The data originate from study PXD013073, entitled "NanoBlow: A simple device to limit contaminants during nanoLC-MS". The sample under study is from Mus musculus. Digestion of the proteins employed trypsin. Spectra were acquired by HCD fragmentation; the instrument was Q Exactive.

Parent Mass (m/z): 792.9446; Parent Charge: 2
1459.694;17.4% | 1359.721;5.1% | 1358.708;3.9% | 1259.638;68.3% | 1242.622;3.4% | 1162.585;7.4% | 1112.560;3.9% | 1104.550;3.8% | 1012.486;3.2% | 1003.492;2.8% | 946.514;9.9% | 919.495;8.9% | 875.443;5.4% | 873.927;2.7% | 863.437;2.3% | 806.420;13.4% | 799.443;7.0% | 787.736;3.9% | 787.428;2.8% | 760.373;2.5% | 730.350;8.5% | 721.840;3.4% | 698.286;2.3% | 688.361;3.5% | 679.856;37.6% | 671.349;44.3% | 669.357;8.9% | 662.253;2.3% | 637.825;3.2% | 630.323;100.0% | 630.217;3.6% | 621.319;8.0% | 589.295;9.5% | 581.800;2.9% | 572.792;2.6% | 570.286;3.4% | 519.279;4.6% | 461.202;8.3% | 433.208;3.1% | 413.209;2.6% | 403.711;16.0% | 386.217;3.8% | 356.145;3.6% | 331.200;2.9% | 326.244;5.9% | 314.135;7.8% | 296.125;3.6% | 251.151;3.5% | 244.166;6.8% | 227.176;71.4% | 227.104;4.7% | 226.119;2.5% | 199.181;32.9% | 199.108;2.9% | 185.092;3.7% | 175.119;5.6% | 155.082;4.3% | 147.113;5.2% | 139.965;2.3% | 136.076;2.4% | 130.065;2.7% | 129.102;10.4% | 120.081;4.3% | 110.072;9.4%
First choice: LIVPSEFKPTSPNR - very high
Formula: C72H117N19O21
Intensity explained: 70%
Cleavages seen: 8 of 13
Source protein: Electrogenic sodium bicarbonate cotransporter 1 (Slc4a4, O88343)
Precursor neutral mass: 1583.875 Da
Matched peaks: 630.323 [y11++]; 227.176 [b2]; 1259.638 [y11]; 671.349 [y6]; 679.856 [y12++]; 199.181 [a2]; 946.514 [y8]; 589.295 [PSEFK internal]; 461.202 [PSEF internal]; 621.319 [y11-H2O++]; 314.135 [PSE internal]; 1162.585 [y10]; 799.443 [y7]; 326.244 [b3]; 175.119 [y1]; 1359.721 [y12 M+1]; 120.081 [immonium F]; 1358.708 [y12]; 386.217 [y3]; 185.092 [PS internal]; 296.125 [PSE-H2O internal]; 1242.622 [y11-NH3]; 199.108 [PT internal]; 581.800 [y10++]; 572.792 [y10-H2O++]